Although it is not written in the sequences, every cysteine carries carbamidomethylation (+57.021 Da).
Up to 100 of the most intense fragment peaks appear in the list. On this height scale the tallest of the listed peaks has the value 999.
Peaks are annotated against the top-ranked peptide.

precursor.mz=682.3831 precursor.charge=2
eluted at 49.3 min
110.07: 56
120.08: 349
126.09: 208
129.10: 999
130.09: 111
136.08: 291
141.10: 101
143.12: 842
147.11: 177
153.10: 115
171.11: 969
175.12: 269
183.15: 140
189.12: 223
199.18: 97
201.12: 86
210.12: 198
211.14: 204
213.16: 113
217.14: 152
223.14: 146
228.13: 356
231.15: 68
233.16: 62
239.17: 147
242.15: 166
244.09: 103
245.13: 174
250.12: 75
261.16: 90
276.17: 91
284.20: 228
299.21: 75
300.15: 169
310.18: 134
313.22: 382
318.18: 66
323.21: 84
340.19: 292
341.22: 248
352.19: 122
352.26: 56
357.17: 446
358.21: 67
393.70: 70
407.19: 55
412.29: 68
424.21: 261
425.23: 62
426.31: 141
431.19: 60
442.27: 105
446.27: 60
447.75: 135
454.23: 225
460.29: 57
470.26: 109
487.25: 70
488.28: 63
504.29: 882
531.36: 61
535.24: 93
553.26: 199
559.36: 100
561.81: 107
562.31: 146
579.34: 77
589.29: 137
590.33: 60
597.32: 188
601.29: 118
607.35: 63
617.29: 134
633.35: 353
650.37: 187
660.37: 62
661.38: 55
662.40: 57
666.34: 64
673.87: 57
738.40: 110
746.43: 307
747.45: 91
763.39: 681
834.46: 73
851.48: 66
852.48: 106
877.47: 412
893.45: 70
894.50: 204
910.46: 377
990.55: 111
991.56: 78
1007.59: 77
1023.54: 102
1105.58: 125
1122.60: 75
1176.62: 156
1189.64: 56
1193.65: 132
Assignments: 175.12 -> y1 | 276.17 -> y2 | 579.34 -> y4 | 650.37 -> y5 | 894.50 -> y7 | 447.75 -> y7 2+ | 1007.59 -> y8 | 504.29 -> y8 2+ | 1122.60 -> y9 | 561.81 -> y9 2+ | 1193.65 -> y10 | 597.32 -> y10 2+ | 171.11 -> b2 | 242.15 -> b3 | 357.17 -> b4 | 470.26 -> b5 | 601.29 -> b6 | 1189.64 -> b11 | 562.31 -> y4-NH3 | 633.35 -> y5-NH3 | 746.43 -> y6-NH3 | 877.47 -> y7-NH3 | 990.55 -> y8-NH3 | 1105.58 -> y9-NH3 | 1176.62 -> y10-NH3 | 153.10 -> b2-H2O | 143.12 -> a2 | 442.27 -> a5 | 673.87 -> precursor-NH3 2+ | 217.14 -> int. IM-CO | 245.13 -> int. IM | 300.15 -> int. IAD | 431.19 -> int. ADIM | 120.08 -> F immonium
Possible sequences:
#1 GIADIMIAFRTR | 0.90
Mass error: +5.5 ppm | Explained intensity: 45% | Cleavages seen: 9 of 11 | Observed mass: 1362.752 Da | Order not shown by the fragments: G1-I2, F9-R10

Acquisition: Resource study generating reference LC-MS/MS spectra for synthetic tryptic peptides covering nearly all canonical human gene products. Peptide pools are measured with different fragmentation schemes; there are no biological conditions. Recorded for this sample: run type: standard. The fragmentation method was HCD. The sample consists of synthetic peptides.